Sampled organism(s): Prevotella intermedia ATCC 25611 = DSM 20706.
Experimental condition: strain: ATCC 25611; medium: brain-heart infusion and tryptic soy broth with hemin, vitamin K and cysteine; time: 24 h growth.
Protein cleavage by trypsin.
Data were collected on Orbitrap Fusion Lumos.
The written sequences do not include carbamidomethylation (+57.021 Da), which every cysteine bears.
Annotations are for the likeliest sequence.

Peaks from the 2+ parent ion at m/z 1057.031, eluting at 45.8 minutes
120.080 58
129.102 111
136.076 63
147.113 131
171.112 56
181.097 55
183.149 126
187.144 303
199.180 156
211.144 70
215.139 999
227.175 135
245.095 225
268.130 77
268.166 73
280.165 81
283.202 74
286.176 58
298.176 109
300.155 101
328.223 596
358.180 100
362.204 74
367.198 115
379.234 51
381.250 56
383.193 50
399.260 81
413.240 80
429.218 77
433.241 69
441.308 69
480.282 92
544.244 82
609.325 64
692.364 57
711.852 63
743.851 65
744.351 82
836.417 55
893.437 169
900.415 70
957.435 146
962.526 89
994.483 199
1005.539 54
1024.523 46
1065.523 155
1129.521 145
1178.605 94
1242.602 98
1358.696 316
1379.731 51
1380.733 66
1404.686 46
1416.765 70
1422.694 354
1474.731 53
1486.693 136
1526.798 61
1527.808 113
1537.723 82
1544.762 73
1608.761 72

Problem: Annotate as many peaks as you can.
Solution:
y1 +K: 147.113
y3 +GY: 367.198
y4 +L: 480.282
y5 +E: 609.325
y8 +GSM[Oxidation]: 900.415
y9 +G: 957.435
y11 +AT: 1129.521
y12 +L: 1242.602
y14 +PM[Oxidation]: 1486.693
y14²⁺: 743.851
b2 +TL: 215.139
b3 +I: 328.223
b4 +I: 441.308
y1-H2O: 129.102
y6-CH4SO: 692.364
y8-CH4SO: 836.417
y9-CH4SO: 893.437
y10-CH4SO: 994.483
y11-CH4SO: 1065.523
y12-CH4SO: 1178.605
y14-CH4SO: 1422.694
y14-CH4SO²⁺: 711.852
y15-CH4SO: 1537.723
y16-CH4SO: 1608.761
a2: 187.144
int. LG: 171.112
int. LI-CO: 199.180
int. LI: 227.175
int. PM[Oxidation]: 245.095
int. LAT-H2O: 268.166
int. LAT: 286.176
int. IAD: 300.155
int. PM[Oxidation]L: 358.180
int. IIAD: 413.240
int. PM[Oxidation]LA: 429.218
imm Y: 136.076
y14²⁺ 13C: 744.351

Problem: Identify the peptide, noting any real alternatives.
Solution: TLIIADPM[Oxidation]LATGGSM[Oxidation]ELGYK
Probability correct: 99%

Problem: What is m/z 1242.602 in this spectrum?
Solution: The identity of the m/z 1242.602 peak is y12: the last 12 residues (LATGGSMELGYK), charge 1+.

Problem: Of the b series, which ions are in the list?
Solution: b2, b3 and b4.

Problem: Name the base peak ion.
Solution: m/z 215.139 is identified as b2, representing the first 2 residues (TL), charge 1+.

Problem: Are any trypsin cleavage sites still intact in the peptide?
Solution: No.